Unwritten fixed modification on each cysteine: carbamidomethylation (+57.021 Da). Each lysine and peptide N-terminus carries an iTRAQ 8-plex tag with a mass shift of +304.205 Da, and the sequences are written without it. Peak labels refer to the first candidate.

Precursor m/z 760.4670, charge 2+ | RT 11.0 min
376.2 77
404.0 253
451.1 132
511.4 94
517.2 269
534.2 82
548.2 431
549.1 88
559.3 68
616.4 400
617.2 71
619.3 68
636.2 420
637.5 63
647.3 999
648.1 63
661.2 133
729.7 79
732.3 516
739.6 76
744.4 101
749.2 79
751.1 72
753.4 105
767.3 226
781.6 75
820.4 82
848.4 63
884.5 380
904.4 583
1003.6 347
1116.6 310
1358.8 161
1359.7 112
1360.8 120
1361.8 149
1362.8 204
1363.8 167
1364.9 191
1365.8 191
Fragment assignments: 451.1 -> y(1) +K; 636.2 -> y(3) +GQ; 767.3 -> y(4) +M; 904.4 -> y(5) +H; 1003.6 -> y(6) +V; 1116.6 -> y(7) +L; 404.0 -> b(1) +V; 517.2 -> b(2) +L; 616.4 -> b(3) +V; 753.4 -> b(4) +H; 884.5 -> b(5) +M; 619.3 -> y(3)-NH3; 749.2 -> y(4)-H2O; 376.2 -> a(1); 617.2 -> b(3) isotope
Matches:
- VLVHMGQK [very strong, 99%]
Modifications: only the fixed ones; Calculated mass: 1518.9166 Da; Intensity explained: 46%; Backbone bonds with an ion: 6 of 7; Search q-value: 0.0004; From protein: Ribosome assembly protein SQT1 (SQT1, P35184); Neutral mass: 1518.919 Da; Order not shown by the fragments: G6-Q7

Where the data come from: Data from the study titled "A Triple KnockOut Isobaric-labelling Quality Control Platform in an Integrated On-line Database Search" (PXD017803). The specimen is from Saccharomyces cerevisiae. The study presents a quality control platform for isobaric-tag (TMTpro) quantification built on a Triple Knock-Out yeast digest standard, in which knockout channels reveal ratio compression from ion interference. Labelled standard digests are acquired with different acquisition methods to compare interference and instrument performance. Cleaved with trypsin. Frag. method: CID. Fragment tolerance: 0.5 m/z.